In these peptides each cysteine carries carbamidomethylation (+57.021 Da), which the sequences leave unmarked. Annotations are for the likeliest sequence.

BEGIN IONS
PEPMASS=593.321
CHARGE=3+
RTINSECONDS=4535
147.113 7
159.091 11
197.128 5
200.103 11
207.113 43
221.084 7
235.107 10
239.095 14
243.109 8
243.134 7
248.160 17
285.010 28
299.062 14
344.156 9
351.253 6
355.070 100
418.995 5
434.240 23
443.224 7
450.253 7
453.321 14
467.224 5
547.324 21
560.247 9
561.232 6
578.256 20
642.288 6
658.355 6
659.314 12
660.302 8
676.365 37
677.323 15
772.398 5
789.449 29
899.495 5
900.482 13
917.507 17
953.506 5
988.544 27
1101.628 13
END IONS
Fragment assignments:
* 147.113 = y1+
* 248.160 = y2+
* 434.240 = y3+
* 547.324 = y4+
* 676.365 = y5+
* 789.449 = y6+
* 917.507 = y7+
* 988.544 = y8+
* 1101.628 = y9+
* 235.107 = b2+
* 578.256 = b5+
* 677.323 = b6+
* 658.355 = y5-H2O+
* 899.495 = y7-H2O+
* 900.482 = y7-NH3+
* 450.253 = y7-H2O++
* 560.247 = b5-H2O+
* 561.232 = b5-NH3+
* 659.314 = b6-H2O+
* 660.302 = b6-NH3+
* 772.398 = b7-H2O+
* 207.113 = a2+
* 200.103 = int. AQ
* 243.109 = int. NQ
* 243.134 = int. IE
* 344.156 = int. TNQ
* 443.224 = int. TNQV
* 159.091 = Imm-W
Top hit: SFTNQVLAQIELWTK
Est. probability: 99%
PTMs: none
Molecular formula: C82H128N20O24
Monoisotopic mass: 1776.9410 Da
Cleavages seen: 11 of 14
Protein match: Adenosylhomocysteinase (Ahcy, Q27580)
Protein's organism: Drosophila melanogaster
Observed mass: 1776.941 Da
Cleavage: one end was not made by the enzyme
Residues the ladder does not order: S1-F2, T3-Q5

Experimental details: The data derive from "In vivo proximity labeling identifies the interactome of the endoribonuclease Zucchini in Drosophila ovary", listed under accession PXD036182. The biological source of the sample is Drosophila melanogaster. Sample conditions: material: ovary; genotype: transgenic Zucchini-TurboID; treatment: bait: Zucchini-TurboID; extract: streptavidin-enriched biotinylated peptides. The peptides result from digestion with trypsin. These are HCD spectra acquired on Orbitrap Eclipse.